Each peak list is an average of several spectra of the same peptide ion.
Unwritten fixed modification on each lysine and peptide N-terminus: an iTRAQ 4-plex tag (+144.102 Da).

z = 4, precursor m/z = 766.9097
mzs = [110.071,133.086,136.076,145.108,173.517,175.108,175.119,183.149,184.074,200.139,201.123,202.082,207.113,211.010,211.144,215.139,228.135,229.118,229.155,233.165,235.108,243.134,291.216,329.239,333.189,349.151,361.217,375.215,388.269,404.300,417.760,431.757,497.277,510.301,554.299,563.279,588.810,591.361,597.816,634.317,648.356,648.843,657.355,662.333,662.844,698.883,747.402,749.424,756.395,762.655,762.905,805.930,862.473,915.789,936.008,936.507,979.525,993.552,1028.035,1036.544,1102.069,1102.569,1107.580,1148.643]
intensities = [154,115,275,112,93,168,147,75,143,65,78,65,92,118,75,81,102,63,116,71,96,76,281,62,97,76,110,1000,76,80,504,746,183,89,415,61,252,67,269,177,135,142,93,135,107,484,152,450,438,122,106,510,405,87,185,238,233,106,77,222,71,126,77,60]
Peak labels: [(175.119, "y1"), (333.189, "y3"), (563.279, "y5"), (634.317, "y6"), (747.402, "y7"), (510.301, "y8++"), (1148.643, "y9"), (648.356, "y10++"), (698.883, "y11++"), (756.395, "y12++"), (805.930, "y13++"), (936.008, "y15++"), (979.525, "y16++"), (1036.544, "y17++"), (1102.069, "y18++"), (662.844, "y22++++"), (749.424, "b4"), (375.215, "b4++"), (431.757, "b5++"), (993.552, "b6"), (497.277, "b6++"), (554.299, "b7++"), (597.816, "b8++"), (1028.035, "y17-NH3++"), (588.810, "b8-H2O++"), (762.655, "prec-NH3++++"), (184.074, "internal NS-H2O"), (200.139, "internal NI-CO"), (202.082, "internal NS"), (207.113, "internal SF-CO"), (228.135, "internal NI"), (235.108, "internal SF"), (349.151, "internal NSF"), (145.108, "tag ion"), (762.905, "prec-NH3++++ 13C"), (936.507, "y15++ 13C"), (1102.569, "y18++ 13C")]
Interpretation: KSMNIMNSFLVDTFEKIATEASR [99%]
Modified residues: only the fixed ones; Chemical formula: C126[13C]9H222N33[15N]3O40S2; Monoisotopic mass: 3063.6098 Da; Intensity explained: 69%; Bond coverage: 17 of 22

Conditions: The sample was prepared from Plasmodium falciparum. The fragmentation method was HCD.